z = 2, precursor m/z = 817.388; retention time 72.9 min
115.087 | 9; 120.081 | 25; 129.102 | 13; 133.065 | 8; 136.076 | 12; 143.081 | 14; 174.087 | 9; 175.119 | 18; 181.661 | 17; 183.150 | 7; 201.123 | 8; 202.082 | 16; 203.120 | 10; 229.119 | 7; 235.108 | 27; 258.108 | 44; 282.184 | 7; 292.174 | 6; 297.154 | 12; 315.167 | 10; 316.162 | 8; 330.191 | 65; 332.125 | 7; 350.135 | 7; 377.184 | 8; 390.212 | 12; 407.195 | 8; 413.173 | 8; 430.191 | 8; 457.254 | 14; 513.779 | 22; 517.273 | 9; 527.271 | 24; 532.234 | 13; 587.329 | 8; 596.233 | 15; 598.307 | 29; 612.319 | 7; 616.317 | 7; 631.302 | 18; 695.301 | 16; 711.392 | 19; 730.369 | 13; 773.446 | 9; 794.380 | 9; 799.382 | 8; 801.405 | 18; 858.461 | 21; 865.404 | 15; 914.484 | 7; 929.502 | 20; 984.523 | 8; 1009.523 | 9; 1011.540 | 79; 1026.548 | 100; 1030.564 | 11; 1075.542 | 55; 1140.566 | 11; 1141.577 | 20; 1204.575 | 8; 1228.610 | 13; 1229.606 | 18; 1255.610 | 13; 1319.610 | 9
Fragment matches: 175.119 is y1 | 596.233 is y5 | 695.301 is y6 | 865.404 is y8 | 1075.542 is y10 | 1204.575 is y11 | 1319.610 is y12 | 202.082 is b2 | 315.167 is b3 | 430.191 is b4 | 532.234 is y5-CH4SO | 631.302 is y6-CH4SO | 730.369 is y7-CH4SO | 801.405 is y8-CH4SO | 914.484 is y9-CH4SO | 1011.540 is y10-CH4SO | 1255.610 is y12-CH4SO | 297.154 is b3-H2O | 413.173 is b4-NH3 | 174.087 is a2
Likeliest peptide: NSLDEPIAVVGM(+15.99)GC(+57.02)R
Probability correct: 99%
Formula: C66H112N20O24S2 | Monoisotopic mass: 1632.7600 Da | Intensity explained: 33% | Cleavages seen: 8 of 14 | Protein's organism: Mycobacterium tuberculosis | Order taken from the database: N1-S2, P6-I7, A8-V9, G11-C14

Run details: Material from Mycobacterium tuberculosis H37Rv was analysed. Digestion: trypsin. Instrument for these spectra: Orbitrap Eclipse.